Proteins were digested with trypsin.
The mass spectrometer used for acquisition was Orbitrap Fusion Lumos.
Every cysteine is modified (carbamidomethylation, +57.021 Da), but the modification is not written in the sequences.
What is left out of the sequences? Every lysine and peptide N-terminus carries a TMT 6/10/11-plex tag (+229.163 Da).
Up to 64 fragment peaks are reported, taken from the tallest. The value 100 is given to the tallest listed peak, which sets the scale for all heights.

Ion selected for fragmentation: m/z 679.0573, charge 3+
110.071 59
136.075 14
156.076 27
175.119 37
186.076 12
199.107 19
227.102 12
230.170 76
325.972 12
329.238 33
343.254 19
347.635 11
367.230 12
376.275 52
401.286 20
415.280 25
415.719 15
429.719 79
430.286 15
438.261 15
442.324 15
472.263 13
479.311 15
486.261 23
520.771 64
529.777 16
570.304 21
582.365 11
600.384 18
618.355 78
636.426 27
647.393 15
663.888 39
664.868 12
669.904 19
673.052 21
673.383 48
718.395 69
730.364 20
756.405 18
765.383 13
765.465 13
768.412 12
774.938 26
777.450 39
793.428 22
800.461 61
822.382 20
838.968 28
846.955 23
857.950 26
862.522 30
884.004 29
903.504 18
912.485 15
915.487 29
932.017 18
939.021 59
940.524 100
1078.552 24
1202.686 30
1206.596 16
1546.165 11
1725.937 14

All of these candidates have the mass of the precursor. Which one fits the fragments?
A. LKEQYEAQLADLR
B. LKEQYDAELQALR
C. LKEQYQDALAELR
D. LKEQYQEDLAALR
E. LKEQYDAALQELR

Answer: B

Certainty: confident
Labelled peaks:
- Imm-Y, 136.075
- y1, 175.119
- whole tag, 230.170
- b1, 343.254
- b3 2+, 415.280
- b4 2+, 479.311
- y5, 600.384
- b6 2+, 618.355
- precursor-H2O 3+, 673.052
- precursor-NH3 3+, 673.383
- b8 2+, 718.395
- b9 2+, 774.938
- y7, 800.461
- b10 2+, 838.968
- y12 2+, 846.955
- y8, 915.487
- y9, 1078.552